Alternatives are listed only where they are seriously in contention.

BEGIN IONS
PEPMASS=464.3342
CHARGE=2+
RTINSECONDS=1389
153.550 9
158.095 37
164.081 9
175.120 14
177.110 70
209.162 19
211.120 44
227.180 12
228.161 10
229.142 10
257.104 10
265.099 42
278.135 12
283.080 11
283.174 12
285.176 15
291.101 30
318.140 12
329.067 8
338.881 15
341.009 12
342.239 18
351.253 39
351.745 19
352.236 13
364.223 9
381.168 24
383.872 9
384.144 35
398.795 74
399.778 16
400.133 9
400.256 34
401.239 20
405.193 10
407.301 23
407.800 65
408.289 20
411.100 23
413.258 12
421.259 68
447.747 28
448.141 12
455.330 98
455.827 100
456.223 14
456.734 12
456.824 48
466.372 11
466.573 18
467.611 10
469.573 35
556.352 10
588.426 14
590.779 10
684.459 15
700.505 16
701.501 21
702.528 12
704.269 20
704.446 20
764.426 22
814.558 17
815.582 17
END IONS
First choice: ILKLLISK
P(correct): 0.85
Also possible: none of these 0.15
PTMs: none
Molecular formula: C45H86N10O10
Calculated mass: 926.6528 Da
Error: +1.1 ppm
Explained intensity: 32%
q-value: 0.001
Order not shown by the fragments: K3-K8
Labelled peaks: 209.162 [b2-H2O], 227.180 [b2], 342.239 [y6-H2O 2+], 351.253 [y6 2+], 398.795 [y7-H2O 2+], 407.800 [y7 2+], 455.330 [parent-H2O 2+], 455.827 [parent-NH3 2+], 556.352 [y5-NH3], 684.459 [y6-NH3], 701.501 [y6], 814.558 [y7]

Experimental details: Enzyme used for proteolysis: trypsin.